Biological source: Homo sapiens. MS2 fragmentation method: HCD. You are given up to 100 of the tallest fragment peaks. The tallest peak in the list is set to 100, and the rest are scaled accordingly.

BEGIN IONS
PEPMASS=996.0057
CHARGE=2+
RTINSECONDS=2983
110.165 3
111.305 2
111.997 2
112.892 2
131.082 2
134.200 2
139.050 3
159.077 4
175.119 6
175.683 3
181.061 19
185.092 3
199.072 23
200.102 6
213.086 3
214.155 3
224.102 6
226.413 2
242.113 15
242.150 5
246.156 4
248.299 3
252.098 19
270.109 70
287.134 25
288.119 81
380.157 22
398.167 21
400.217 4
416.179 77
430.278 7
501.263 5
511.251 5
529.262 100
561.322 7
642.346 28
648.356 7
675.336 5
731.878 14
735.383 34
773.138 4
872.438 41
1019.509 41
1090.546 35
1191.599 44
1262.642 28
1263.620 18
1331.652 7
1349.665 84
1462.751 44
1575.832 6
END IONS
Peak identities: 529.26 = b5; 1349.67 = y13; 288.12 = b3; 416.18 = b4; 270.11 = b3-H2O; 1191.60 = y11; 1462.75 = y14; 1019.51 = y9; 872.44 = y8; 1090.55 = y10; 735.38 = y7; 642.35 = b6; 1262.64 = y12; 287.13 = internal SAQ; 199.07 = b2-H2O; 398.17 = b4-H2O; 731.88 = y14^2; 430.28 = y4; 1331.65 = y13-H2O; 648.36 = y6; 561.32 = y5; 1575.83 = y15; 175.12 = y1; 200.10 = internal AQ; 675.34 = y13^2; 242.15 = internal QI; 511.25 = b5-H2O; 159.08 = internal SA; 246.16 = y2; 400.22 = internal SAQI; 214.16 = internal QI-CO; 131.08 = internal SA-CO
Possible peptides:
#1 (+42.01)-SSAQIISATAFHSSMALAR (confidence 0.99)
Mods: acetylation on the N-terminus; Theoretical neutral mass: 1989.9942 Da; Matched intensity: 86%; Bond coverage: 15 of 18